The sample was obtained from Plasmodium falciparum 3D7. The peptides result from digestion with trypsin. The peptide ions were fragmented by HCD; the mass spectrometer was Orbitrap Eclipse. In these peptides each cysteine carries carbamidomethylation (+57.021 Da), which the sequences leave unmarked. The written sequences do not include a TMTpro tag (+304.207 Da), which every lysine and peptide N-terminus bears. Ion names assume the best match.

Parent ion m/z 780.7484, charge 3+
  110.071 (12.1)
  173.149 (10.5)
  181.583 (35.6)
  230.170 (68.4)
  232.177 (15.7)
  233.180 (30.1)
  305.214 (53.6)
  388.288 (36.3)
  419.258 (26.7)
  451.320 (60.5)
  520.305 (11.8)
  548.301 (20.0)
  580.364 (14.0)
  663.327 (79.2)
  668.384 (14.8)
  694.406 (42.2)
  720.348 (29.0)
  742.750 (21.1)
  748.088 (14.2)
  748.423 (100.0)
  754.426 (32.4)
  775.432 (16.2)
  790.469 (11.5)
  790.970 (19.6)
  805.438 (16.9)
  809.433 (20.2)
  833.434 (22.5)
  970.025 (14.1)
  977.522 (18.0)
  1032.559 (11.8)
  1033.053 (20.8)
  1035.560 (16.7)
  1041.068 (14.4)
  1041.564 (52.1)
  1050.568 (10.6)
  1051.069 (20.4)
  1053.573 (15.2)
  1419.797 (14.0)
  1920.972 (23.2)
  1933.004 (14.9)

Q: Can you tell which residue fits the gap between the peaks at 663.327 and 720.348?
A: Subtraction gives 57.021, which matches the residue mass of glycine (G) (57.021).

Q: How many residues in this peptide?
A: Number of residues: 12.

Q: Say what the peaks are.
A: {"305.214": "whole tag", "419.258": "b1", "451.320": "y1", "520.305": "a2", "548.301": "b2", "580.364": "y2", "663.327": "b3", "694.406": "y3", "720.348": "b4", "748.088": "p-H3PO4 3+", "790.469": "y9-H3PO4 2+", "790.970": "y9-H3PO4 2+ iso1", "805.438": "a5", "809.433": "y4", "833.434": "b5", "977.522": "y6-H3PO4"}

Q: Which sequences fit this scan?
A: NEDGIKS(+79.97)VDNEK
Estimated confidence: near certain, 99%

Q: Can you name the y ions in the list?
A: y1, y2, y3 and y4.

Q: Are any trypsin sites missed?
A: The enzyme failed to cut after K6, giving a count of 1.